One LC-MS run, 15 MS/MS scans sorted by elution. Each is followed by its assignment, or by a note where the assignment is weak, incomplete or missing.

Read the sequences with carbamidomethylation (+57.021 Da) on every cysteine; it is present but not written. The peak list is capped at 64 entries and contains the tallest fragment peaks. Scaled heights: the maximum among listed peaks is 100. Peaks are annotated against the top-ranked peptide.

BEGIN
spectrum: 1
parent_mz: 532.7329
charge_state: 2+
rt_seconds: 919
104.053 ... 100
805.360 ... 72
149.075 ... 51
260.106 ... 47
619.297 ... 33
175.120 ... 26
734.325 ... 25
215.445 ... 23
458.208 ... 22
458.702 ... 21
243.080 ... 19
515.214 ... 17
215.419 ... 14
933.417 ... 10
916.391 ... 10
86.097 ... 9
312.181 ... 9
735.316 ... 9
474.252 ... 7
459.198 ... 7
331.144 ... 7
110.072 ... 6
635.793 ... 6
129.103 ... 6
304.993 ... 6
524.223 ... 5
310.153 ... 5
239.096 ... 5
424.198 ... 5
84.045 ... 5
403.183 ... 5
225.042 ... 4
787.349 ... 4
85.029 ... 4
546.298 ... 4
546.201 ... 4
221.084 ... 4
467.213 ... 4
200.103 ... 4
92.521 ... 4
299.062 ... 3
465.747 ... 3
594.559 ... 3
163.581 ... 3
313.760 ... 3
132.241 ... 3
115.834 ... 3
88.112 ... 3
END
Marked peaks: 175.12 [y1]; 312.18 [y2]; 619.30 [y5]; 310.15 [y5^2]; 734.33 [y6]; 805.36 [y7]; 403.18 [y7^2]; 933.42 [y8]; 467.21 [y8^2]; 260.11 [b2]; 331.14 [b3]; 787.35 [y7-H2O]; 916.39 [y8-NH3]; 458.70 [y8-NH3^2]; 243.08 [b2-NH3]; 524.22 [p-NH3^2]; 200.10 [QA internal]; 84.05 [imm(Q-NH3)]; 104.05 [imm(M)]; 110.07 [imm(H)]
Putative peptide: MQADSGYHR
Reliability: 95%
Monoisotopic mass: 1063.4505 Da
Mass error: +0.7 ppm
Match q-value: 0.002

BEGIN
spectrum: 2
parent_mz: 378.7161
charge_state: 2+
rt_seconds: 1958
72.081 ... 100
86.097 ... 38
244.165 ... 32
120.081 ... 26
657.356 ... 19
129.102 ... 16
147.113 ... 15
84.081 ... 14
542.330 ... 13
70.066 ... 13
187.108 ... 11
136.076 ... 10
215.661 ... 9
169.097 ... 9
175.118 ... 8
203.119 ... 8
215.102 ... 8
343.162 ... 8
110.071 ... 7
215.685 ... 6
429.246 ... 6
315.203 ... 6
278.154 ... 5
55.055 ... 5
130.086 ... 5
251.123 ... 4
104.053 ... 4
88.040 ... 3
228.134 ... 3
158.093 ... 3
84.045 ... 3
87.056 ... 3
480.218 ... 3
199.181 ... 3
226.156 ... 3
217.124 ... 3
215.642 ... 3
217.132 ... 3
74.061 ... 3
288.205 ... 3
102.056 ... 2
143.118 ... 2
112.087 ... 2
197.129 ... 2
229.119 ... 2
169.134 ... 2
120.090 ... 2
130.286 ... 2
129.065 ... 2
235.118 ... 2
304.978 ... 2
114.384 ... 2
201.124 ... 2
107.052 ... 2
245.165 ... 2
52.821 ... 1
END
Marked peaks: 147.11 [y1]; 244.17 [y2]; 315.20 [y3]; 429.25 [y4]; 542.33 [y5]; 657.36 [y6]; 215.10 [b2]; 129.10 [y1-H2O]; 130.09 [y1-NH3]; 226.16 [y2-H2O]; 187.11 [a2]; 169.10 [AP internal]; 201.12 [DL-CO internal]; 228.13 [LN internal]; 229.12 [DL internal]; 343.16 [DLN internal]; 70.07 [imm(P)]; 72.08 [imm(V)]; 84.08 [imm(K-NH3)]; 86.10 [imm(L/I)]; 87.06 [imm(N)]; 88.04 [imm(D)]
Putative peptide: VDLNAPK
Reliability: 98%
Monoisotopic mass: 755.4178 Da
Mass error: -0.1 ppm
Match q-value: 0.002

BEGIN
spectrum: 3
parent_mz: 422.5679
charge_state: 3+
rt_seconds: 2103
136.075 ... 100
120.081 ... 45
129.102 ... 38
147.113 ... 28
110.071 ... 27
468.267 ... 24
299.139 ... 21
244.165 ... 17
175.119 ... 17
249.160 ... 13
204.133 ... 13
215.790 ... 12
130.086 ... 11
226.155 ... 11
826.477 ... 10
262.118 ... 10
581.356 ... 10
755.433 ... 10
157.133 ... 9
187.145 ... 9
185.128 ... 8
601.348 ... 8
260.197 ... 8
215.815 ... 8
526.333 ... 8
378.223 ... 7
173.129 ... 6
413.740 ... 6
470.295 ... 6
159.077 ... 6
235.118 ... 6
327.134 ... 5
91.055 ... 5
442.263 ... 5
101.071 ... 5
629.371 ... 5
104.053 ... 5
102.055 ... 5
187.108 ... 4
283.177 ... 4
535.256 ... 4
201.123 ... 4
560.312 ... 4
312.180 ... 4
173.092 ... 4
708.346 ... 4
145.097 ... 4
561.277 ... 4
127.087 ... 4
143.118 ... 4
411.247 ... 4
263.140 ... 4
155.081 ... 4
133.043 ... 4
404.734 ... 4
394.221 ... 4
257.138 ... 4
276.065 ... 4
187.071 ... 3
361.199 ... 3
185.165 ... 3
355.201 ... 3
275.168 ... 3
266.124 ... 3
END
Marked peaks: 147.11 [y1]; 244.17 [y2]; 526.33 [y5]; 755.43 [y7]; 378.22 [y7^2]; 826.48 [y8]; 413.74 [y8^2]; 327.13 [b2]; 129.10 [y1-H2O]; 130.09 [y1-NH3]; 226.16 [y2-H2O]; 404.73 [y8-H2O^2]; 299.14 [a2]; 283.18 [GPK internal]; 101.07 [imm(Q)]; 136.08 [imm(Y)]
Putative peptide: YYIATQGPKPK
Reliability: 85%
Could also be: something else (15%)
Monoisotopic mass: 1264.6816 Da
Mass error: +0.2 ppm
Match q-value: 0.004

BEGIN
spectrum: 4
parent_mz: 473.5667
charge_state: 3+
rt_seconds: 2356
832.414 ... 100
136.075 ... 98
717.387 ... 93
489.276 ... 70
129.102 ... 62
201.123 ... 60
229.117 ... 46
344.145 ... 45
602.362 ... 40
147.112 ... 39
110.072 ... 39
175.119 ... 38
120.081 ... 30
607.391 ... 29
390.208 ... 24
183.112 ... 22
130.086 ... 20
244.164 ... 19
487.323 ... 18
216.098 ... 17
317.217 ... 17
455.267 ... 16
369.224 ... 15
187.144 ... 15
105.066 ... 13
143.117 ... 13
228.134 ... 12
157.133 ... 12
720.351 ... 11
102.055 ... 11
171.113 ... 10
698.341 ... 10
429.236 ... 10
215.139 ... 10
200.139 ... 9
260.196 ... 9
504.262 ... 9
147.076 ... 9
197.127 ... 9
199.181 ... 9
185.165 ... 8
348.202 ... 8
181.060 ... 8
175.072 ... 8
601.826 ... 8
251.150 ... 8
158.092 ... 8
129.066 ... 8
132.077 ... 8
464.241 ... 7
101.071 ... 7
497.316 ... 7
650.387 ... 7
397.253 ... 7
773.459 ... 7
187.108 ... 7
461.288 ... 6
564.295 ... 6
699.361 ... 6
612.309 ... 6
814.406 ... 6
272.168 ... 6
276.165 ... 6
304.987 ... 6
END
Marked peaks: 147.11 [y1]; 260.20 [y2]; 317.22 [y3]; 487.32 [y5]; 244.16 [y5^2]; 650.39 [y6]; 129.10 [y1-H2O]; 130.09 [y1-NH3]; 564.30 [y10-NH3^2]; 228.13 [GIG internal]; 101.07 [imm(Q)]; 110.07 [imm(H)]; 136.08 [imm(Y)]
Putative peptide: NCQHQTYGIGLK
Reliability: 85%
Could also be: something else (15%)
Monoisotopic mass: 1417.6772 Da
Mass error: +0.7 ppm
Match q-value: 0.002

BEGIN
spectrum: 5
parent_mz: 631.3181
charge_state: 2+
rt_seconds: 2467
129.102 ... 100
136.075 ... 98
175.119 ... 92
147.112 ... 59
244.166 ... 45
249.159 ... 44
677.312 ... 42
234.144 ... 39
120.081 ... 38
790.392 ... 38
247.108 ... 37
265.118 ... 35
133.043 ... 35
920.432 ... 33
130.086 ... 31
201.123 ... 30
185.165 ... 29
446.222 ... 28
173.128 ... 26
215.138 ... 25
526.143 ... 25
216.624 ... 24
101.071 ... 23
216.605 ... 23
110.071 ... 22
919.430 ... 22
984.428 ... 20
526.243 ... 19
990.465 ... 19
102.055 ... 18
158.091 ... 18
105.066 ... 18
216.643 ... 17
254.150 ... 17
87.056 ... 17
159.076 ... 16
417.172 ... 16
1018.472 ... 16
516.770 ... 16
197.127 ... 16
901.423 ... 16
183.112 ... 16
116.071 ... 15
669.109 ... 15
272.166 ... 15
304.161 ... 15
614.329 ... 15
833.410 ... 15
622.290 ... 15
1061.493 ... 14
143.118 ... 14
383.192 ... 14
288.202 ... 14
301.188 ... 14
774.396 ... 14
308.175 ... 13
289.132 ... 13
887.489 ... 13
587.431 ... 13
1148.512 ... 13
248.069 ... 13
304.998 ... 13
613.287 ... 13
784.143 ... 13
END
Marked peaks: 147.11 [y1]; 677.31 [y6]; 790.39 [y7]; 919.43 [y8]; 990.47 [y9]; 1061.49 [y10]; 201.12 [b2]; 129.10 [y1-H2O]; 130.09 [y1-NH3]; 901.42 [y8-H2O]; 183.11 [b2-H2O]; 254.15 [b3-H2O]; 173.13 [a2]; 244.17 [a3]; 101.07 [imm(Q)]; 102.06 [imm(E)]
Putative peptide: LSAAEIGQETDK
Reliability: 98%
Monoisotopic mass: 1260.6198 Da
Mass error: +1.5 ppm
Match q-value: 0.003

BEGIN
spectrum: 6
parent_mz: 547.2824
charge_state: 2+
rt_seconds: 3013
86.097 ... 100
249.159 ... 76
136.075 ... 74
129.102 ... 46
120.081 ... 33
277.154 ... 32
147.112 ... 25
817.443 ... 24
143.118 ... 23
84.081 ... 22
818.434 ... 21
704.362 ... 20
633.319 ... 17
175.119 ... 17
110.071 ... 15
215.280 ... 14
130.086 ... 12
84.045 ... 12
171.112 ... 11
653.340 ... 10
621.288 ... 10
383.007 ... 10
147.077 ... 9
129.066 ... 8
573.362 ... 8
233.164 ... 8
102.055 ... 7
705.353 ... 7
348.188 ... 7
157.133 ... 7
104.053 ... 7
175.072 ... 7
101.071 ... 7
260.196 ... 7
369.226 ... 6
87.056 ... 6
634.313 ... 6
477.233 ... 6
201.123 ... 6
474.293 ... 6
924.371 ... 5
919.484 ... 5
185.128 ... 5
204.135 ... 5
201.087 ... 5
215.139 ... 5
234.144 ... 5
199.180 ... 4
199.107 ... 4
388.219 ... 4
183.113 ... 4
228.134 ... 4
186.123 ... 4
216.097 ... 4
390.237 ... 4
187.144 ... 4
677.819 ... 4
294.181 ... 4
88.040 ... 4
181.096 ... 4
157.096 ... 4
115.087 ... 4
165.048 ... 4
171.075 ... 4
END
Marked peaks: 147.11 [y1]; 260.20 [y2]; 474.29 [y4]; 573.36 [y5]; 818.43 [y7]; 919.48 [y8]; 175.07 [b2]; 129.10 [y1-H2O]; 130.09 [y1-NH3]; 147.08 [a2]; 84.08 [imm(K-NH3)]; 86.10 [imm(L/I)]; 87.06 [imm(N)]; 88.04 [imm(D)]; 104.05 [imm(M)]
Putative peptide: SSTNMVDVIK
Reliability: 90%
Monoisotopic mass: 1092.5485 Da
Mass error: +1.6 ppm
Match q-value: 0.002

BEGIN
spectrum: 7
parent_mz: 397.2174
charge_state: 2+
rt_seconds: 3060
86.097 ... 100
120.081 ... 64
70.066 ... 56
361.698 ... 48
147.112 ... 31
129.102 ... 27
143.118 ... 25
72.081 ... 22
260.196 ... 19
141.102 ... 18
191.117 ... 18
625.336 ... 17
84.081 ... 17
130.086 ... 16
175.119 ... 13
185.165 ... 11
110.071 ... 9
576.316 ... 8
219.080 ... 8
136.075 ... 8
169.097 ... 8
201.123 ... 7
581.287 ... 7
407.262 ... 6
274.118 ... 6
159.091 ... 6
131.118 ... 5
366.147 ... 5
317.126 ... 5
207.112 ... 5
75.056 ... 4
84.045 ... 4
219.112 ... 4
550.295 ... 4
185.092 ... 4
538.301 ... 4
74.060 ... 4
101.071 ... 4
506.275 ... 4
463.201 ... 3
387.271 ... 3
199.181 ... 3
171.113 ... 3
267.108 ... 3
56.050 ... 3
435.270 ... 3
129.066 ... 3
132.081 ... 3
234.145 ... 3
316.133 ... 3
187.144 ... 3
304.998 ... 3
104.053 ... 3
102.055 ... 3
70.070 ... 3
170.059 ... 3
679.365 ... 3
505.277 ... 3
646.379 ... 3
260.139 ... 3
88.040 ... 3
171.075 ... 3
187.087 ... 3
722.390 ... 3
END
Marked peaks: 147.11 [y1]; 260.20 [y2]; 407.26 [y3]; 538.30 [y4]; 625.34 [y5]; 722.39 [y6]; 361.70 [y6^2]; 169.10 [b2]; 129.10 [y1-H2O]; 130.09 [y1-NH3]; 141.10 [a2]; 185.09 [PS internal]; 219.08 [SM internal]; 316.13 [PSM internal]; 366.15 [SMF internal]; 463.20 [PSMF internal]; 70.07 [imm(P)]; 84.08 [imm(K-NH3)]; 86.10 [imm(L/I)]; 104.05 [imm(M)]; 120.08 [imm(F)]
Putative peptide: APSMFLK
Reliability: 95%
Monoisotopic mass: 792.4204 Da
Mass error: -0.2 ppm
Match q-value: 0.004

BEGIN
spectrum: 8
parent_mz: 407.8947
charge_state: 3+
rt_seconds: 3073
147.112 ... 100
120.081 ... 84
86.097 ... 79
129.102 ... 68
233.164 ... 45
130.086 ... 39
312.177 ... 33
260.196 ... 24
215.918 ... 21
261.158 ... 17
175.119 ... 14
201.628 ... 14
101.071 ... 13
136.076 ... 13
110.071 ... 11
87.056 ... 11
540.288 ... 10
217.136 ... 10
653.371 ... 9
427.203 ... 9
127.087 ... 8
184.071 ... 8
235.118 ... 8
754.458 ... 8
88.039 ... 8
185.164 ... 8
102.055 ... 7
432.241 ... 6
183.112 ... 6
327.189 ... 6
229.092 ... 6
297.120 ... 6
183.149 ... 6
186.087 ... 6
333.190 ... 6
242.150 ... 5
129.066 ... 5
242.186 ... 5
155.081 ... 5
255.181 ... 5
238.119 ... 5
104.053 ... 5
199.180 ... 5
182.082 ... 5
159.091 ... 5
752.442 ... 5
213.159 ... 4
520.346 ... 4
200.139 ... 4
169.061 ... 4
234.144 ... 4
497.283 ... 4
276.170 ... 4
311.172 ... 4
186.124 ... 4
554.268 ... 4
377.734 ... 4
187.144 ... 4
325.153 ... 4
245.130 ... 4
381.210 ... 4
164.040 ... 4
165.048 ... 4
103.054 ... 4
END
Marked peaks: 175.12 [y1]; 312.18 [y2]; 427.20 [y3]; 540.29 [y4]; 653.37 [y5]; 327.19 [y5^2]; 752.44 [y6]; 229.09 [b2]; 432.24 [y7-NH3^2]; 325.15 [b3-NH3]; 87.06 [a1]; 86.10 [imm(L/I)]; 88.04 [imm(D)]; 101.07 [imm(Q)]; 110.07 [imm(H)]
Putative peptide: NNLQVLIDHR
Reliability: 90%
Monoisotopic mass: 1220.6626 Da
Mass error: -0.2 ppm
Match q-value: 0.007

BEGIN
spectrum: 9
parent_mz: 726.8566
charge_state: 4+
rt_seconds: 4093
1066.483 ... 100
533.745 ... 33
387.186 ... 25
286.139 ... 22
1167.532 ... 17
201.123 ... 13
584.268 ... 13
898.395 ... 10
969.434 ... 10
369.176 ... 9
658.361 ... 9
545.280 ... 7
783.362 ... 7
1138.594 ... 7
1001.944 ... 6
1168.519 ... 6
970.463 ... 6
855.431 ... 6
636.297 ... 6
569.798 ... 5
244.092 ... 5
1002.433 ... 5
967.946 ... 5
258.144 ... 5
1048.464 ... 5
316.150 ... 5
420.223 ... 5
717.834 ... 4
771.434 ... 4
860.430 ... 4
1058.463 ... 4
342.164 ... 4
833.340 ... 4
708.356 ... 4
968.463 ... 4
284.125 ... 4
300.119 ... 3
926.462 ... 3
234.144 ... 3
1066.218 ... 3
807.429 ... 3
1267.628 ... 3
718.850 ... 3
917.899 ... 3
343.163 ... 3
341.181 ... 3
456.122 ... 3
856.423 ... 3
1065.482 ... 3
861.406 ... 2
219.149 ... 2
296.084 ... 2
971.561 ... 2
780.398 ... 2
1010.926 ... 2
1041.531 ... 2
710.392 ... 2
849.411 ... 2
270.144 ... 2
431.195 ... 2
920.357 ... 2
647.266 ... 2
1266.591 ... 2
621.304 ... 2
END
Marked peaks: 545.28 [y4]; 658.36 [y5]; 771.43 [y6]; 971.56 [y8]; 856.42 [y15^2]; 369.18 [b7^2]; 1065.48 [b10]; 917.90 [b17^2]; 1010.93 [b19^2]; 1001.94 [b19-H2O^2]; 1002.43 [b19-NH3^2]; 1058.46 [b20-H2O^2]
Putative peptide: AGCTPLHWAAQGGHTECVSILLQQNR
Reliability: 90%
Monoisotopic mass: 2903.3919 Da
Mass error: +1.9 ppm
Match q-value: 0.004

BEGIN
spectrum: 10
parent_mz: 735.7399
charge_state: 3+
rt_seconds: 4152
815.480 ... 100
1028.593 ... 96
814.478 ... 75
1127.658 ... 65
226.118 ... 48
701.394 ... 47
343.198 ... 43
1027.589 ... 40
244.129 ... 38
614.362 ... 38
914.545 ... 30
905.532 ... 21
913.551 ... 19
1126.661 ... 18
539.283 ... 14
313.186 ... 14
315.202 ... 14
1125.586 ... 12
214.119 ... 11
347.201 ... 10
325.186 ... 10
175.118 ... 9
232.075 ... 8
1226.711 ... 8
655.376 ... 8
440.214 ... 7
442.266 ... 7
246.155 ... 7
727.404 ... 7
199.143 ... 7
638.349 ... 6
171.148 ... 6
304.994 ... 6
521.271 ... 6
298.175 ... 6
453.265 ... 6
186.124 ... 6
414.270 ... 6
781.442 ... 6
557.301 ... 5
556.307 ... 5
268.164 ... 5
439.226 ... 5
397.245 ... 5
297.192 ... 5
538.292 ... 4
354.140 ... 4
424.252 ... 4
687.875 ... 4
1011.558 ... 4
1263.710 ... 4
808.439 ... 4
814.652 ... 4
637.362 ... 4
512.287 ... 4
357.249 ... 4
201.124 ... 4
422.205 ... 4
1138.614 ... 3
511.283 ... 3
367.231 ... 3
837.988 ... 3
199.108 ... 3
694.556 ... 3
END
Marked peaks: 175.12 [y1]; 905.53 [y8]; 453.27 [y8^2]; 1263.71 [y12]; 781.44 [y15^2]; 837.99 [y16^2]; 201.12 [b2]; 687.88 [y13-NH3^2]
Putative peptide: LSSDQLAVQSASLPHAVNIVR
Reliability: 35%
Could also be: something else (65%)

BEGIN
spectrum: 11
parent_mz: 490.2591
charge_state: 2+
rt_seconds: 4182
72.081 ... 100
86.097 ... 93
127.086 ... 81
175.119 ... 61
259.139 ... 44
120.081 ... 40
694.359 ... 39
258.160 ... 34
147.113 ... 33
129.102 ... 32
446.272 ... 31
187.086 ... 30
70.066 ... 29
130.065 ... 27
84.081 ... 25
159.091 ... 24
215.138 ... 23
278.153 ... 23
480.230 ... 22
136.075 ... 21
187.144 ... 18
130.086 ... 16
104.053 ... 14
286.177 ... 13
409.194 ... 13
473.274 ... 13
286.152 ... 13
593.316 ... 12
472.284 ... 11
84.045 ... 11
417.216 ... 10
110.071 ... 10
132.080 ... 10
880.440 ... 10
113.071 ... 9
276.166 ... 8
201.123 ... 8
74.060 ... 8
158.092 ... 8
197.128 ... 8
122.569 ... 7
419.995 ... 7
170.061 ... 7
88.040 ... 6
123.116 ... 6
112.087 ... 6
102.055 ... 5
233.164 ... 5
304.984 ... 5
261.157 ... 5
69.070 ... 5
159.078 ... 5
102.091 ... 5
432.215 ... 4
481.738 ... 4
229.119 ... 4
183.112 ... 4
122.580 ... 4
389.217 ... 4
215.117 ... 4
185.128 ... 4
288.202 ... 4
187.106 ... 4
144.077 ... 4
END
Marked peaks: no assignments
Putative peptide: no confident match

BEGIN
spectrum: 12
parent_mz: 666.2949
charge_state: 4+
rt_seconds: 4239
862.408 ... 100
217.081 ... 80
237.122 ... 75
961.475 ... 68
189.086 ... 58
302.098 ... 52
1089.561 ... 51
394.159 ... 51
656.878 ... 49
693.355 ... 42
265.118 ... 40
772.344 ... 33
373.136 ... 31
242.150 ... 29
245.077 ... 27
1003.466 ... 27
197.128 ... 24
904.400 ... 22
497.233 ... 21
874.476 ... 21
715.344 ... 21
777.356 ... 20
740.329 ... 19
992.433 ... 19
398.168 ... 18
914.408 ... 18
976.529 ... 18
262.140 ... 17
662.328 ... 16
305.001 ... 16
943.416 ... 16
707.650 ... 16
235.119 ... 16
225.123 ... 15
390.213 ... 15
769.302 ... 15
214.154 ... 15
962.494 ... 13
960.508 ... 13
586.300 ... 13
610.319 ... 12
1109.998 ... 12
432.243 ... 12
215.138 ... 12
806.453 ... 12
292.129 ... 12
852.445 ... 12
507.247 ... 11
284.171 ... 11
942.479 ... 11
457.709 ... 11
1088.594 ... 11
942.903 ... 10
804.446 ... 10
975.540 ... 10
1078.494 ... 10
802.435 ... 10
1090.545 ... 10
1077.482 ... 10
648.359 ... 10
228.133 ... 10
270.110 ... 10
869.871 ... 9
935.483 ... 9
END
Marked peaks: 662.33 [y5]; 777.36 [y6]; 914.41 [y7]; 457.71 [y7^2]; 1077.48 [y8]; 769.30 [y12^2]; 942.90 [y15^2]; 992.43 [y16^2]; 707.65 [y17^3]; 772.34 [y19^3]; 217.08 [b2]; 943.42 [b16^2]; 189.09 [a2]; 1078.49 [y8 isotope]
Putative peptide: SEMPPHVFSICDNAYHDMLQDR
Reliability: 90%
Monoisotopic mass: 2661.1410 Da
Mass error: +3.6 ppm
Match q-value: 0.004

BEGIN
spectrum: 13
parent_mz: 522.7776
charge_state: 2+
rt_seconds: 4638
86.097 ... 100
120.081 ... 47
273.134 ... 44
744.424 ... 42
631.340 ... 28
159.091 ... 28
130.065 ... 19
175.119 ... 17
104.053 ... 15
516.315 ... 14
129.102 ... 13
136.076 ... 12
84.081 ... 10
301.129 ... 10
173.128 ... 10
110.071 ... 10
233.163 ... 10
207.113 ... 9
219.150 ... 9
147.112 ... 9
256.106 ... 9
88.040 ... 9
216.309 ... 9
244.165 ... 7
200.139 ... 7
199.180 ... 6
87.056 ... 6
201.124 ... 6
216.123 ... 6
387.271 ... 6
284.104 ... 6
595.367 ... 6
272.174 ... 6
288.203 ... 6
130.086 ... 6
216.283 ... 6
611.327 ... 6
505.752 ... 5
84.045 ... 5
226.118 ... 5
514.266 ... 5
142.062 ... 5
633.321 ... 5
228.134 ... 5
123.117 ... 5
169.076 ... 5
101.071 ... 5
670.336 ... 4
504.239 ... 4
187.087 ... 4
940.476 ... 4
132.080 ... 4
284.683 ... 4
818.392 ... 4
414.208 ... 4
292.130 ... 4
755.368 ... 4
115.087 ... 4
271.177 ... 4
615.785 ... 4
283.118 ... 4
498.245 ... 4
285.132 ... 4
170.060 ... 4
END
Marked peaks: 175.12 [y1]; 288.20 [y2]; 516.32 [y4]; 631.34 [y5]; 744.42 [y6]; 301.13 [b2]; 271.18 [y2-NH3]; 283.12 [b2-H2O]; 284.10 [b2-NH3]; 87.06 [a1]; 273.13 [a2]; 514.27 [p-NH3^2]; 86.10 [imm(L/I)]; 88.04 [imm(D)]; 159.09 [imm(W)]
Putative peptide: NWLDDLLR
Reliability: 85%
Could also be: something else (15%)
Monoisotopic mass: 1043.5400 Da
Mass error: +0.6 ppm
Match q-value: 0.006

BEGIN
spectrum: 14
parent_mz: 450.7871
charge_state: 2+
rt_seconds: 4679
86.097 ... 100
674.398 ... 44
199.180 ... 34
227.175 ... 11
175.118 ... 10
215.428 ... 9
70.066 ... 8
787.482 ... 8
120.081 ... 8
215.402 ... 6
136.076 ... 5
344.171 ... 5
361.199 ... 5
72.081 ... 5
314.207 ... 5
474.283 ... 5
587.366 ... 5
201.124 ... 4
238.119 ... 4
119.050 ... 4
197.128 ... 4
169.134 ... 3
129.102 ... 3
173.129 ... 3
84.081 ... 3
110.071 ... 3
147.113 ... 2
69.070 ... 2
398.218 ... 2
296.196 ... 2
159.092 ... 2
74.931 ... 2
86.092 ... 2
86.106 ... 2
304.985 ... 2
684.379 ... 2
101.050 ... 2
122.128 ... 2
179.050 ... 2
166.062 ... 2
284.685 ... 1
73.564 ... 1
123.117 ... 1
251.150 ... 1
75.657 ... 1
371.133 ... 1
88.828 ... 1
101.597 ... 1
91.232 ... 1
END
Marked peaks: 175.12 [y1]; 361.20 [y2]; 474.28 [y3]; 587.37 [y4]; 674.40 [y5]; 787.48 [y6]; 227.18 [b2]; 314.21 [b3]; 344.17 [y2-NH3]; 296.20 [b3-H2O]; 199.18 [a2]; 173.13 [LS-CO internal]; 201.12 [LS internal]; 86.10 [imm(L/I)]; 159.09 [imm(W)]
Putative peptide: ILSLIWR
Reliability: 95%
Monoisotopic mass: 899.5593 Da
Mass error: +0.4 ppm
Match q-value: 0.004

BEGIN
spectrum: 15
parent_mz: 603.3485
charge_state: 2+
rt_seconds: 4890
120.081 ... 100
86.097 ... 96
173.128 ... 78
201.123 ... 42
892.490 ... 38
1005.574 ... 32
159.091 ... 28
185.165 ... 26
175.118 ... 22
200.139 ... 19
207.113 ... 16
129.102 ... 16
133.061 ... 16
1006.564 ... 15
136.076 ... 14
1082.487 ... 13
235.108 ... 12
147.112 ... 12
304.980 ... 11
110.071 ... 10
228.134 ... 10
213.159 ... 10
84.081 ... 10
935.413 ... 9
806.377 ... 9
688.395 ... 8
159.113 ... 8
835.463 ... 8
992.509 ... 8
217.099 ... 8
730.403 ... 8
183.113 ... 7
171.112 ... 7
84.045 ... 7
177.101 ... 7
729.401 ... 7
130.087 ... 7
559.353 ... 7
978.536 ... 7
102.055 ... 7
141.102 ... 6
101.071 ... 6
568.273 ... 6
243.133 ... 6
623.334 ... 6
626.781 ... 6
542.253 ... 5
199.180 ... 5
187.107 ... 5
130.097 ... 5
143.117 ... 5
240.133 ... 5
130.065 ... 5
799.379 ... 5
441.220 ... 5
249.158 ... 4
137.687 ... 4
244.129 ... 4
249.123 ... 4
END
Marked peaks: 175.12 [y1]; 559.35 [y5]; 688.40 [y6]; 835.46 [y7]; 892.49 [y8]; 1005.57 [y9]; 201.12 [b2]; 183.11 [b2-H2O]; 173.13 [a2]; 143.12 [LG-CO internal]; 171.11 [LG internal]; 185.17 [VL-CO internal]; 213.16 [VL internal]; 84.05 [imm(E-H2O)]; 86.10 [imm(L/I)]; 102.06 [imm(E)]; 120.08 [imm(F)]
Putative peptide: TVLGFESLIAR
Reliability: 95%
Monoisotopic mass: 1204.6816 Da
Mass error: +0.7 ppm
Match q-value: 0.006

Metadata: Digestion protease: trypsin. How were the spectra acquired? On Q Exactive HF-X, using HCD.